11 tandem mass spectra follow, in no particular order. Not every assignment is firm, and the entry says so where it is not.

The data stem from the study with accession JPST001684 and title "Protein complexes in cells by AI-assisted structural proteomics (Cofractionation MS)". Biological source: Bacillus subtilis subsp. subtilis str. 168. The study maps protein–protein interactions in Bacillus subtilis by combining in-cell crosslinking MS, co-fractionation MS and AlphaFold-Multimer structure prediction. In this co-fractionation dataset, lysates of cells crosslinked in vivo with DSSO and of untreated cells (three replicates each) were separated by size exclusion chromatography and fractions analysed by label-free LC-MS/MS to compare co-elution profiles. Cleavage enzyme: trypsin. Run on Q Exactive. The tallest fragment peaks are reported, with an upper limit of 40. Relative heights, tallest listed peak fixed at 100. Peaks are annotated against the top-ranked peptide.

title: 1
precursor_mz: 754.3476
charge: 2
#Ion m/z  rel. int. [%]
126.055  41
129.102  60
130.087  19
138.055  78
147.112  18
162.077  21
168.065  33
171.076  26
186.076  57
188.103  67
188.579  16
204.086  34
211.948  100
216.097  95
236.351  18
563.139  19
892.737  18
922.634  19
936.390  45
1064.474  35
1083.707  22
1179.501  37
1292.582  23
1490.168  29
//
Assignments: -
Peptide: no reliable match

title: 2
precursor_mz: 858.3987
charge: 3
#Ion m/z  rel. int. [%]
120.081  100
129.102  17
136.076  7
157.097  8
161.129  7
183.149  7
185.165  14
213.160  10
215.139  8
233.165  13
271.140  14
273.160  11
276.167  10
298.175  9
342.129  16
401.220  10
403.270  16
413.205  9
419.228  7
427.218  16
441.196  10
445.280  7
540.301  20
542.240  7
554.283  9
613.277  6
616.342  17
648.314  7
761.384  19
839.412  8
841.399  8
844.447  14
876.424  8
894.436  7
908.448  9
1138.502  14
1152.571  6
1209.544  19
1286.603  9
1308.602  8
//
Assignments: -
Peptide: unknown

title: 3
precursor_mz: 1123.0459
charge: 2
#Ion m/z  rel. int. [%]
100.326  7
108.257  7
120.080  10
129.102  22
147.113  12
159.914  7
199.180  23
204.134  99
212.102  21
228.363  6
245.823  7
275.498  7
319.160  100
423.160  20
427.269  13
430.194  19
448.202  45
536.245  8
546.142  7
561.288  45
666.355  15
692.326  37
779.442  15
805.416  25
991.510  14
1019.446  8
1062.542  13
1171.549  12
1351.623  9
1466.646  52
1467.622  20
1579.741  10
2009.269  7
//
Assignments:
- y1-H2O, 129.102
- y1, 147.113
- a2, 199.180
- y2, 204.134
- int. PN, 212.102
- y3, 319.160
- y4-H2O, 430.194
- y4, 448.202
- y5, 561.288
- b8, 666.355
- y6, 692.326
- b9, 779.442
- y7, 805.416
- y9, 991.510
- y10, 1062.542
- y12, 1351.623
- y13, 1466.646
- y14, 1579.741
Peptide: LLGGGGPNIDC[+71.0371]DASVLMLEN[+0.9840]GK
Certainty: good, 90%
Organism: Bacillus subtilis

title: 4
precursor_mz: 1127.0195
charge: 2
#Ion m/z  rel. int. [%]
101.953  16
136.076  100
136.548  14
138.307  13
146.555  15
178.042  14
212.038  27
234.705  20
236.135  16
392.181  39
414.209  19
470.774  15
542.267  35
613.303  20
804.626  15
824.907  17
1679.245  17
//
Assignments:
- Y immonium, 136.076
- b3, 392.181
- y4, 414.209
- y5, 542.267
- y6, 613.303
Peptide: IDYLTADEEDNYVVAQAN(-17.03)AR
Certainty: speculative, 35%
Other candidates: something unlisted [fair, 65%]

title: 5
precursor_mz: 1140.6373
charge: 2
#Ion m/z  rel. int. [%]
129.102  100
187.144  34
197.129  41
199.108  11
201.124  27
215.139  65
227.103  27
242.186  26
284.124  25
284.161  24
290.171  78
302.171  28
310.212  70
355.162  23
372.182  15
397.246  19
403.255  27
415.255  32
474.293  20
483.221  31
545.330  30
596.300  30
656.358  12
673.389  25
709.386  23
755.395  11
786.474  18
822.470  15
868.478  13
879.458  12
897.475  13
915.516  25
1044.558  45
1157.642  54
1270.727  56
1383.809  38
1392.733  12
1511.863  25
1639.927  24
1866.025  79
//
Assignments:
- a2, 187.144
- b2-H2O, 197.129
- int. PE-CO, 199.108
- int. LS, 201.124
- b2, 215.139
- int. PE, 227.103
- int. LK, 242.186
- int. PEG, 284.124
- int. TLS-H2O, 284.161
- y2, 290.171
- int. TLS, 302.171
- b3-H2O, 310.212
- int. PEGA, 355.162
- b4-H2O, 397.246
- y3, 403.255
- b4, 415.255
- y4, 474.293
- int. PEGAQ, 483.221
- y5, 545.330
- int. PEGAQL, 596.300
- y6-NH3, 656.358
- y6, 673.389
- y7, 786.474
- b9-H2O, 879.458
- b9, 897.475
- y8, 915.516
- y9, 1044.558
- y10, 1157.642
- y11, 1270.727
- y12, 1383.809
- y13, 1511.863
- y15, 1639.927
- y17, 1866.025
Peptide: ITLSPEGAQLLLEEIQAALKE(+14.02)
Certainty: good, 85%
Other candidates: something unlisted [speculative, 15%]
PTMs: methylation on E21; Molecular formula: C102H174N24O34; Error: -1.0 ppm; Organism: Bacillus subtilis

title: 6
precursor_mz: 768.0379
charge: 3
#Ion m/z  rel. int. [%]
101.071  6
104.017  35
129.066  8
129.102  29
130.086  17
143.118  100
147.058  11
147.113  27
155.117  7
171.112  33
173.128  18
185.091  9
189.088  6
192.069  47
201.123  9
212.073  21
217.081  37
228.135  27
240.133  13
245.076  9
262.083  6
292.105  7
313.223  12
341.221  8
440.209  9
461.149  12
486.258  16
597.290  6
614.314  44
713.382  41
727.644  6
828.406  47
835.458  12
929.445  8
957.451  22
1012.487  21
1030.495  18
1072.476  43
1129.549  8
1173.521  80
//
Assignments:
- Q immonium, 101.071
- y1-H2O, 129.102
- y1-NH3, 130.086
- a2, 143.118
- y1, 147.113
- b2, 171.112
- int. TV-CO, 173.128
- int. DT-CO, 189.088
- int. TV, 201.123
- int. DT, 217.081
- b3, 228.135
- int. DE, 245.076
- a4, 313.223
- b4, 341.221
- int. TDED, 461.149
- y4, 486.258
- y5-NH3, 597.290
- y5, 614.314
- b7, 713.382
- b8, 828.406
- b9, 929.445
- y8, 957.451
- b10-H2O, 1012.487
- b10, 1030.495
- y9, 1072.476
- y10, 1173.521
Peptide: GLGIEKDDTTVTDEDVQN(-17.03)ELK
Certainty: fair, 70%
Other candidates: something unlisted [speculative, 30%]

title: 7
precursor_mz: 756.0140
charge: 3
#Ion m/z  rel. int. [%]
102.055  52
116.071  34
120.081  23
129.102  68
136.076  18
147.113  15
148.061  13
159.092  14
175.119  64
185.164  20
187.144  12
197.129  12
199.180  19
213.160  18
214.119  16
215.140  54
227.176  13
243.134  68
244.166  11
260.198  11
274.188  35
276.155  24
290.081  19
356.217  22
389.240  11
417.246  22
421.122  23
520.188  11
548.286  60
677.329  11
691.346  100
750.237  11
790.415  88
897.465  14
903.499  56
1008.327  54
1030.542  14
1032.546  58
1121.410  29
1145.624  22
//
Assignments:
- E immonium, 102.055
- y1, 175.119
- int. LV-CO, 185.164
- int. LL-CO, 199.180
- int. LV, 213.160
- int. EL-CO, 215.140
- int. LL, 227.176
- int. EL, 243.134
- y2, 274.188
- b2, 290.081
- int. ELL, 356.217
- y3, 417.246
- b3, 421.122
- b4, 520.188
- y4, 548.286
- y5, 691.346
- b6, 750.237
- y6, 790.415
- y7, 903.499
- b8, 1008.327
- y8, 1032.546
- b9, 1121.410
- y9, 1145.624
Peptide: C[+71.0371]DMVDDEELLELVE[+14.0157]ME[+14.0157]VR
Certainty: tentative, 40%
Other candidates: something unlisted [tentative, 60%]

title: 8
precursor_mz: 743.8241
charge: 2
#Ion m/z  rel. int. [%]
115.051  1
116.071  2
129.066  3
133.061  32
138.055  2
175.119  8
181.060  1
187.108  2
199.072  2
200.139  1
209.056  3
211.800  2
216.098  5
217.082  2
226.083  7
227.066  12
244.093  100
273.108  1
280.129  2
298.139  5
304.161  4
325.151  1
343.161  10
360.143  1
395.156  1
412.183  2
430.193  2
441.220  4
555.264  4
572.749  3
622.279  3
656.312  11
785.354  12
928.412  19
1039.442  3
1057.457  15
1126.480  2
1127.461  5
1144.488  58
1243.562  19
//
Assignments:
- y1, 175.119
- int. VS, 187.108
- int. SE-H2O, 199.072
- a2, 216.098
- int. SE, 217.082
- b2-H2O, 226.083
- b2-NH3, 227.066
- b2, 244.093
- int. EE(+14.02), 273.108
- y2, 304.161
- b3-H2O, 325.151
- b3, 343.161
- int. SEE(+14.02), 360.143
- b4-H2O, 412.183
- b4, 430.193
- y3, 441.220
- y4, 555.264
- y9^2, 572.749
- y10^2, 622.279
- y5, 656.312
- y6, 785.354
- y7, 928.412
- y8-H2O, 1039.442
- y8, 1057.457
- y9-H2O, 1126.480
- y9-NH3, 1127.461
- y9, 1144.488
- y10, 1243.562
Peptide: DQVSEE(+14.02)ETNHER
Certainty: good, 90%
PTMs: methylation on E6; Molecular formula: C58H91N19O27; Error: +0.3 ppm; Organism: Bacillus subtilis

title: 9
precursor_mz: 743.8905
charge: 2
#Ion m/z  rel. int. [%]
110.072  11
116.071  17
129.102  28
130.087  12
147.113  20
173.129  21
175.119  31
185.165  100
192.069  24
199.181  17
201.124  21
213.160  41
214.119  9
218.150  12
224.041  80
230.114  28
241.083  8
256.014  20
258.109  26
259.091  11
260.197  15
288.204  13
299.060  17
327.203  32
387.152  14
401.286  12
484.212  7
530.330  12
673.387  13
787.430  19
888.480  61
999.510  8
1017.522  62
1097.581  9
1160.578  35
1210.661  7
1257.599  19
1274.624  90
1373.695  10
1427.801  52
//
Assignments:
- y1, 175.119
- a2, 185.165
- b2, 213.160
- int. VN, 214.119
- int. NE(+14.02)-CO, 230.114
- int. NE(+14.02), 258.109
- y2, 288.204
- b3, 327.203
- int. NE(+14.02)E, 387.152
- y3, 401.286
- y4, 530.330
- y5, 673.387
- y6, 787.430
- y7, 888.480
- y8-H2O, 999.510
- y8, 1017.522
- y9, 1160.578
- y10-NH3, 1257.599
- y10, 1274.624
- y11, 1373.695
Peptide: IVNE(+14.02)ETNE(+14.02)ELIR
Certainty: good, 85%
Other candidates: something unlisted [speculative, 15%]
PTMs: methylation on E4 and methylation on E8; Molecular formula: C63H107N17O24; Error: -0.7 ppm; Organism: Bacillus subtilis

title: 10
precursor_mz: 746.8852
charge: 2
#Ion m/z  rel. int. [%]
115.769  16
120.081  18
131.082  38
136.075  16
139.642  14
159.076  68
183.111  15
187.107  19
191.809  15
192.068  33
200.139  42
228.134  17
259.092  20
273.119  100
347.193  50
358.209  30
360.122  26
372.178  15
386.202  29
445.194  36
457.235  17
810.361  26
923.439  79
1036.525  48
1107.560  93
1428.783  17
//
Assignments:
- a2, 131.082
- Y immonium, 136.075
- b2, 159.076
- int. NI-CO, 200.139
- int. NI, 228.134
- b3, 273.119
- y3, 347.193
- a4, 358.209
- b4, 386.202
- y4-NH3, 445.194
- b5, 457.235
- y7, 810.361
- y8, 923.439
- y9, 1036.525
- y10, 1107.560
Peptide: SANIALINYADGE(+14.02)K
Certainty: good, 85%
Other candidates: something unlisted [speculative, 15%]
PTMs: methylation on E13; Molecular formula: C65H105N17O23; Error: -0.7 ppm; Organism: Bacillus subtilis

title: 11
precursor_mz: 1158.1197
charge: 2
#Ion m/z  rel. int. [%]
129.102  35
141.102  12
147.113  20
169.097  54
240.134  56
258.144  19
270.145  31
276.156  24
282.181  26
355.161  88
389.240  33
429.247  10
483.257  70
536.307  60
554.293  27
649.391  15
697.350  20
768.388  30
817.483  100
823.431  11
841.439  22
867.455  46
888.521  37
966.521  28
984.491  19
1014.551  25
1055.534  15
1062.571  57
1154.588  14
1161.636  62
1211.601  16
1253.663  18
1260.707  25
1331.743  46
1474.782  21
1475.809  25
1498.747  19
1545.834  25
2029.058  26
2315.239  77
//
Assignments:
- y1-H2O, 129.102
- int. PA-CO, 141.102
- y1, 147.113
- int. PA, 169.097
- int. PAA, 240.134
- y2-H2O, 258.144
- b3-H2O, 270.145
- y2, 276.156
- int. IPA, 282.181
- int. PAAD, 355.161
- y3, 389.240
- int. PALF, 429.247
- int. PAADK, 483.257
- y4, 536.307
- int. PAADKA, 554.293
- y5, 649.391
- y7, 817.483
- b9-H2O, 823.431
- b9, 841.439
- y8, 888.521
- b10, 984.491
- y19^2, 1014.551
- b11, 1055.534
- y9, 1062.571
- b12, 1154.588
- y10, 1161.636
- b13, 1253.663
- y11, 1260.707
- y12, 1331.743
- y13, 1474.782
- b15, 1498.747
- y14, 1545.834
- precursor, 2315.239
Peptide: SSIPAADKAE[+14.0157]AVVC[+71.0371]APALFLEK
Certainty: tentative, 40%
Other candidates: something unlisted [tentative, 60%]